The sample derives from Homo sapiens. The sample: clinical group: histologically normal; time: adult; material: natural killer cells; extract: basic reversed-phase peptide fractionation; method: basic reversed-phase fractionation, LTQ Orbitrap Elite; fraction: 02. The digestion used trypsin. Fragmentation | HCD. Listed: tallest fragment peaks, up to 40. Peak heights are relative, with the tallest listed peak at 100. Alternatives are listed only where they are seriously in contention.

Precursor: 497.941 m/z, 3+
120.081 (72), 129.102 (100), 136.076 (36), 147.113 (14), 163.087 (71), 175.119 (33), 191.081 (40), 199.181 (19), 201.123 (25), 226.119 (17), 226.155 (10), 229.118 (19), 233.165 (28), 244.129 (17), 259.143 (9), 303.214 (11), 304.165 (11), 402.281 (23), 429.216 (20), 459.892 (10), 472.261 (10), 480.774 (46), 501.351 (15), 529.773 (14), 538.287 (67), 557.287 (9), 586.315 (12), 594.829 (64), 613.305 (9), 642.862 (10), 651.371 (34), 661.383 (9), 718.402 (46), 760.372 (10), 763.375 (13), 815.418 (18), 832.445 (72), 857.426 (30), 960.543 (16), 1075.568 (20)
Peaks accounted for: imm F at 120.081; y7 at 832.445; a1 at 163.087; y9²⁺ at 538.287; y10²⁺ at 594.829; y8²⁺ at 480.774; y6 at 718.402; b1 at 191.081; y11²⁺ at 651.371; y1 at 175.119; internal ID-CO at 201.123; y3 at 402.281; y9 at 1075.568; internal ID at 229.118; y7-NH3 at 815.418; internal DK at 244.129; y8 at 960.543; y4 at 501.351; y9-NH3²⁺ at 529.773; y10-NH3²⁺ at 586.315; b2 at 304.165; y2 at 303.214; y8-NH3²⁺ at 472.261; y11-NH3²⁺ at 642.862; y5 at 661.383
Sequence: [+43.0058]-FLIDKNGC[+57.0215]VVKR
Certainty: 0.99
Mods: carbamylation on the N-terminus and carbamidomethylation on C8 | Share of listed intensity explained: 70% | Protein match: Phospholipid hydroperoxide glutathione peroxidase GPX4 (GPX4, P36969) | Order not fixed by the main ion series: none